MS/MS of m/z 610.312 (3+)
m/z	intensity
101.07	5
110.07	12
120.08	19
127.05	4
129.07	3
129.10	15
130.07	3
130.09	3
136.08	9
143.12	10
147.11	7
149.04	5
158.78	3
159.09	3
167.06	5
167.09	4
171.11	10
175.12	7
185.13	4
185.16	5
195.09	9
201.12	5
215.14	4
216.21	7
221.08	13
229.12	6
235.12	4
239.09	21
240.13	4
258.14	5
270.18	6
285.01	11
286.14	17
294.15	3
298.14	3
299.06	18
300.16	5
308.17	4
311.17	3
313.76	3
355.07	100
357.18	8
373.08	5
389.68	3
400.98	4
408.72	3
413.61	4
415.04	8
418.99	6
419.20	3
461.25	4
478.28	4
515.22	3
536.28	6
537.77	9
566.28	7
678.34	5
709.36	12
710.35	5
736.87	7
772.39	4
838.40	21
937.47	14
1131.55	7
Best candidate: GDLAVEIGHVETFSAQR
Match confidence: confident
Modifications: none | Formula: C79H125N23O27 | Calculated monoisotopic mass: 1827.9115 Da | Source protein: Pyruvate kinase (H312_00888, A0A059F3D0) | Position in protein: 241-257 | Taxon: Anncaliia algerae | Stretches of unproven order: G1-L3, V5-I7, T12-F13, S14-Q16
Matched peaks: imm(Q) at 101.07; imm(H) at 110.07; imm(F) at 120.08; y1 at 175.12; a3 at 258.14; b3 at 286.14; int DLA at 300.16; int IGH at 308.17; b4 at 357.18; y4 at 461.25; y9²⁺ at 537.77; y10²⁺ at 566.28; y12-H2O²⁺ at 678.34; y6 at 709.36; y13²⁺ at 736.87; y14²⁺ at 772.39; y7 at 838.40; y8 at 937.47; y10 at 1131.55

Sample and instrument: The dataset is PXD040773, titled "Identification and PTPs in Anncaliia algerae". Species sampled: Anncaliia algerae. Spores germinated 2 h at 20 °C; polar tubes sonicated and purified by centrifugation; proteins extracted (total SDS/DTT, SDS, or sequential SDS then DTT), trypsin digested; nano-LC C18, Q Exactive HF-X, data-dependent acquisition, Mascot search. Sample details: material: purified polar tubes from germinated spores; extract: total extract: 2.5% SDS with 100 mM DTT. Digestion: trypsin. Fragment ions were generated by HCD.